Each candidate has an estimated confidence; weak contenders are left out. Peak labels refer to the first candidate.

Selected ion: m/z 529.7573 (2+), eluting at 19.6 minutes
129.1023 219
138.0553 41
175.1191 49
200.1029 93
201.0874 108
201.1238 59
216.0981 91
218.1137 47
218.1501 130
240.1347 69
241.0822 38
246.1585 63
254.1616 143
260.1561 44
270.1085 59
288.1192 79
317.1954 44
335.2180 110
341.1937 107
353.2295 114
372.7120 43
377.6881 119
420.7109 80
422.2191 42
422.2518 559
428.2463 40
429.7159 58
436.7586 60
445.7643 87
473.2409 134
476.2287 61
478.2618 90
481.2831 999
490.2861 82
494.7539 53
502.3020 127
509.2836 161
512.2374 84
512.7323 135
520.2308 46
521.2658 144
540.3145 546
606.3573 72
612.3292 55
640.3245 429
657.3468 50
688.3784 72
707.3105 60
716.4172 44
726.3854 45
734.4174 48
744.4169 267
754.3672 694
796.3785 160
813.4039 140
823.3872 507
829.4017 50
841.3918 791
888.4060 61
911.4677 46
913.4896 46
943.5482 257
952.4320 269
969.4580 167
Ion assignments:
  218.1137 y2
  341.1937 b3
  509.2836 b5
  640.3245 b6
  754.3672 b7
  377.6881 b7(2+)
  841.3918 b8
  969.4580 b9
  200.1029 y2-H2O
  201.0874 y2-NH3
  288.1192 y3-NH3
  823.3872 b8-H2O
  952.4320 b9-NH3
  476.2287 b9-H2O(2+)
  612.3292 a6
  813.4039 a8
  422.2518 internal PRPA
Candidates, best first:
- SPRPAMNSQA 0.99
Modified residues: none
Chemical formula: C42H71N15O15S
Protein: Probable JmjC domain-containing histone demethylation protein 2C (JMJD1C, Q15652)
Protein positions: 284-293
Species: Homo sapiens

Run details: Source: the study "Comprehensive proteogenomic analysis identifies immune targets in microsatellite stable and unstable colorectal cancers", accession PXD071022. Sample origin: Homo sapiens. Conditions of this sample: material: primary tumor tissue (colon); clinical group: colorectal adenocarcinoma; extract: HLA class I peptides (W6/32 immunoprecipitation). Peptides analyzed as is, no protease digest. Recorded on Orbitrap Ascend.